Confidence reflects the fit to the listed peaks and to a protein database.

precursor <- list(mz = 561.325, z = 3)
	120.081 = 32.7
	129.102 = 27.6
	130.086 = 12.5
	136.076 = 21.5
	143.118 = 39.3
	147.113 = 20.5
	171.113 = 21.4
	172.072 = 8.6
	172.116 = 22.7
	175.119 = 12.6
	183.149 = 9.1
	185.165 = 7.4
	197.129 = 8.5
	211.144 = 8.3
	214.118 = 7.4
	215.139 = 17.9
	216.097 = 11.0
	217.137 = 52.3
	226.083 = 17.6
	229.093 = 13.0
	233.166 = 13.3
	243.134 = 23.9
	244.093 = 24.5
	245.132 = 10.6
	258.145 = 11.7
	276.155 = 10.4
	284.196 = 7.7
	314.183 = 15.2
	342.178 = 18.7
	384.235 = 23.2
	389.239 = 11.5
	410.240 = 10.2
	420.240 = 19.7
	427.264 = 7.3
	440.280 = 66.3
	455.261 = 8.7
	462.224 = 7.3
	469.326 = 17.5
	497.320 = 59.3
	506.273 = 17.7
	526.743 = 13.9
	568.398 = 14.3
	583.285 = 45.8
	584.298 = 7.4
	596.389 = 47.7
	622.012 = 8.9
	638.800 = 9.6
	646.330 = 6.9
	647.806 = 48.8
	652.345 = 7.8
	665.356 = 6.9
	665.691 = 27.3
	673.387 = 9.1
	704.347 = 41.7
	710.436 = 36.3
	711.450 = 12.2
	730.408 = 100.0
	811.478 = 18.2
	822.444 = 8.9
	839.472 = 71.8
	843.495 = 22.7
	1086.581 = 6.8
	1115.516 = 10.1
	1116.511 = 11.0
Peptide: RVQLVNELGGNLIEK
Probability: 0.99
Explained intensity: 45% | Cleavages seen: 10 of 14 | Protein's organism: Nematostella vectensis | Neutral mass: 1680.953 Da
Explained peaks:
730.41,y7
839.47,b7
497.32,b4
596.39,b5
710.44,b6
120.08,b2-NH3++
129.10,y1-H2O
384.24,b3
843.50,y8
147.11,y1
420.24,b7++
342.18,int(LGGN)
811.48,a7
469.33,a4
229.09,int(GGN)
130.09,y1-NH3
258.15,y2-H2O
389.24,y3
276.16,y2
673.39,y6
822.44,b7-NH3
455.26,int(QLVN)
1086.58,y10

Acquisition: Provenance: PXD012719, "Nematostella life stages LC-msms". The sample material stems from Nematostella vectensis. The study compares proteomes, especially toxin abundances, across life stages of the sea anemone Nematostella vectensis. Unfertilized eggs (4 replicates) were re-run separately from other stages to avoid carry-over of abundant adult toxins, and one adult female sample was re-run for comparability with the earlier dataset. Proteolytic enzyme: trypsin. Spectra were recorded on Q Exactive using HCD fragmentation.